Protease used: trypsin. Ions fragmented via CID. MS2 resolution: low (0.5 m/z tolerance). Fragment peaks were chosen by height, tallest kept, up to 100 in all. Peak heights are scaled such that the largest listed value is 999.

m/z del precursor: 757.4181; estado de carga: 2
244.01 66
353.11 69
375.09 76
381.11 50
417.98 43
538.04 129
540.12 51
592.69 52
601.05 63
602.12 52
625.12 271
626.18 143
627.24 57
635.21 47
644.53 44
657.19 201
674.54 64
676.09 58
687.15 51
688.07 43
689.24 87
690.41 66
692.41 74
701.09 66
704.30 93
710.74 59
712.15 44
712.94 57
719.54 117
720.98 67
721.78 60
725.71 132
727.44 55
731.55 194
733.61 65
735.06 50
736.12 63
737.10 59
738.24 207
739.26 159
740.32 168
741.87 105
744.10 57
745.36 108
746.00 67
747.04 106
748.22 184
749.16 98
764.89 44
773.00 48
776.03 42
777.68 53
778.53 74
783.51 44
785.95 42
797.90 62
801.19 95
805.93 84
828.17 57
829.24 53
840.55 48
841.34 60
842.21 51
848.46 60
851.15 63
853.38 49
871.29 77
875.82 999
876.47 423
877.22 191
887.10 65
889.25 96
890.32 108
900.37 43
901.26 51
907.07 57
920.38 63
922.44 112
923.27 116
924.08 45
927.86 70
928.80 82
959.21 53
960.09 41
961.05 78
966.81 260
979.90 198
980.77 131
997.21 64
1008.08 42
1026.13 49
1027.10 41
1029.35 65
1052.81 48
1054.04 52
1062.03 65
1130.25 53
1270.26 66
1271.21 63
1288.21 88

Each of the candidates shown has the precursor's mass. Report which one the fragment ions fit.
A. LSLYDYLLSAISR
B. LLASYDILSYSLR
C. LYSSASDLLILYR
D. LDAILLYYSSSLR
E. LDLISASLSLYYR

B; LLASYDILSYSLR.

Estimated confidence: 99%
Peak assignments:
| m/z | ion |
|---|---|
| 375.09 | y3 |
| 538.04 | y4 |
| 625.12 | y5 |
| 626.18 | y5 iso1 |
| 738.24 | y6 |
| 748.22 | p-H2O^2+ |
| 871.29 | b8-H2O |
| 889.25 | b8 |